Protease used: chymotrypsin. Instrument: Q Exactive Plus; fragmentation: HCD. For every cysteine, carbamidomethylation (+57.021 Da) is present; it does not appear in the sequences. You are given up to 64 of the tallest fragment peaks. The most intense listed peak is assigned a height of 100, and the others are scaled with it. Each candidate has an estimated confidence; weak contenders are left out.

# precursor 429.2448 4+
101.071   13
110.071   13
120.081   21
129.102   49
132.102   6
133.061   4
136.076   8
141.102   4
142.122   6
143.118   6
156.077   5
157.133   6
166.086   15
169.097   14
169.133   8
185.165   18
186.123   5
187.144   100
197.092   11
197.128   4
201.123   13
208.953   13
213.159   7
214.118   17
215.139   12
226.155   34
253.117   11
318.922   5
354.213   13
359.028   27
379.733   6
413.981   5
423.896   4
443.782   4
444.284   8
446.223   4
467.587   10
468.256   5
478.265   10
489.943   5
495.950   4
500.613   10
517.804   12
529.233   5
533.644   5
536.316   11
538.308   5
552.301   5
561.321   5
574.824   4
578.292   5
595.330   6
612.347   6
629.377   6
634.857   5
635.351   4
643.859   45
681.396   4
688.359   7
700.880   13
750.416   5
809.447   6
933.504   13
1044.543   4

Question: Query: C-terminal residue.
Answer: Phenylalanine (F).

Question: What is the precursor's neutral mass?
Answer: The m/z less the proton mass (1.00728), all multiplied by 4, is 1712.950 Da.

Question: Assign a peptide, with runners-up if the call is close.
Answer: {"TIVNPKQPKETPKSF": "99%"}

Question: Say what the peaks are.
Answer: [(101.071, "imm Q"), (120.081, "imm F"), (166.086, "y1"), (185.165, "IV-CO internal"), (186.123, "VN-CO internal"), (187.144, "a2"), (197.128, "b2-H2O"), (213.159, "IV internal"), (214.118, "VN internal"), (215.139, "b2"), (226.155, "PK internal"), (253.117, "y2"), (354.213, "PKQ internal"), (467.587, "y12+++"), (468.256, "NPKQ internal"), (478.265, "y4"), (500.613, "y13+++"), (538.308, "y14+++"), (595.330, "y10++"), (634.857, "y11-H2O++"), (635.351, "y11-NH3++"), (643.859, "y11++"), (681.396, "PKETPK internal"), (700.880, "y12++"), (750.416, "y13++"), (933.504, "y8"), (1044.543, "y9-NH3")]

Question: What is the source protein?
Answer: Kinesin-like protein KIF1A (KIF1A, Q12756), residues 36 to 50.

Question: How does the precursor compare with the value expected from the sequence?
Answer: Error +2.3 ppm vs. calculated m/z 429.2438.